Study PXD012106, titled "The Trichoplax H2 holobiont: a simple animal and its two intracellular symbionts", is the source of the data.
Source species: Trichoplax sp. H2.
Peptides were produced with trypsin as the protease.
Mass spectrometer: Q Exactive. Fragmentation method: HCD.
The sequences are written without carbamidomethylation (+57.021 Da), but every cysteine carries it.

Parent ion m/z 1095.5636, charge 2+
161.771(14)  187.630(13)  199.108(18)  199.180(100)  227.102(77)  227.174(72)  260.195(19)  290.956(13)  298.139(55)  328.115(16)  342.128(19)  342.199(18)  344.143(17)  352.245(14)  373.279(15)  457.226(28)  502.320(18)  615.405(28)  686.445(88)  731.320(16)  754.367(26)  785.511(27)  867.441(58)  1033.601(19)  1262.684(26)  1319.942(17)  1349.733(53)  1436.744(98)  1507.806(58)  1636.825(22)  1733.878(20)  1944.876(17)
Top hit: ILDDPEASSNDTFVALELLK
Certainty: very strong
Mods: none
Precursor error: +1.1 ppm
Share of listed intensity explained: 87%
Backbone bonds with an ion: 14 of 19
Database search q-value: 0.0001
Residues the ladder does not order: N10-F13, L19-K20
Ions assigned:
a2+: 199.18
y13+: 1436.74
y6+: 686.45
int(PE): 227.10
b2+: 227.17
y16++: 867.44
y14+: 1507.81
int(PEA): 298.14
y12+: 1349.73
b4+: 457.23
y5+: 615.41
y7+: 785.51
b7+: 754.37
y11+: 1262.68
y15+: 1636.83
y16+: 1733.88
int(DPE): 342.13
y2+: 260.20
b3+: 342.20
y4+: 502.32
int(PE-CO): 199.11
int(LDD): 344.14
y3+: 373.28